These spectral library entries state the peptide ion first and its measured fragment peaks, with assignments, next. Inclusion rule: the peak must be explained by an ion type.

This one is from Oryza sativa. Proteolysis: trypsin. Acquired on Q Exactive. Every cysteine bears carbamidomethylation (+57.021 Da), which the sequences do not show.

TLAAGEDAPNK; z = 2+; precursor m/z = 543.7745
m/z 102.054 | intensity 26 | label imm. E
m/z 129.103 | intensity 111 | label y1-H2O
m/z 187.144 | intensity 999 | label a2
m/z 212.103 | intensity 60 | label internal PN
m/z 215.139 | intensity 352 | label b2
m/z 286.175 | intensity 46 | label b3
m/z 358.207 | intensity 220 | label y3
m/z 429.245 | intensity 95 | label y4
m/z 730.334 | intensity 128 | label y7
m/z 801.373 | intensity 122 | label y8
m/z 872.413 | intensity 260 | label y9
Assignment confidence: high